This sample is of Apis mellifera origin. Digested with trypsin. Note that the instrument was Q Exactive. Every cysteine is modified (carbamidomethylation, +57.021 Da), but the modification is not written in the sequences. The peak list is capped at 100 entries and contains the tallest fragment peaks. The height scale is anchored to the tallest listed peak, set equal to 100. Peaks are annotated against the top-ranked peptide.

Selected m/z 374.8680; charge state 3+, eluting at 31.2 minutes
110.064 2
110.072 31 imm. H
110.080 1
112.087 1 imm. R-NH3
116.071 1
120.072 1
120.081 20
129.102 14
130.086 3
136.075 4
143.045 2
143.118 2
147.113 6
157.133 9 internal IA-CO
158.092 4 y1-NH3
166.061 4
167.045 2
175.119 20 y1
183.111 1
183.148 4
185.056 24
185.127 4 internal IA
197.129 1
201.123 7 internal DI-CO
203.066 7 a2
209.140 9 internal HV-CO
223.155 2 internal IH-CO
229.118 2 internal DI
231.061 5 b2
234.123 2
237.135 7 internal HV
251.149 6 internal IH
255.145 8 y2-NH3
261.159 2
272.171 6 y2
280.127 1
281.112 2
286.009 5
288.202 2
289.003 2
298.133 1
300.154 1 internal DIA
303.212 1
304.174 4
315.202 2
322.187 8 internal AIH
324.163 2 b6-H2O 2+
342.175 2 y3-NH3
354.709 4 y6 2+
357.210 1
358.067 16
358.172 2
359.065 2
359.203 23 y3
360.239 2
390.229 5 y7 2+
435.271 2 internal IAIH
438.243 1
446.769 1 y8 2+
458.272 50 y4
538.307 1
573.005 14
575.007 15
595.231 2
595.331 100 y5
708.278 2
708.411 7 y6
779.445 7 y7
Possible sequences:
#1 DDIAIHVSPR (99%)
Mods: none; Calculated mass: 1121.5829 Da; Mass error: -0.7 ppm; Intensity explained: 66%; Precursor neutral mass: 1121.582 Da; Residues the ladder does not order: none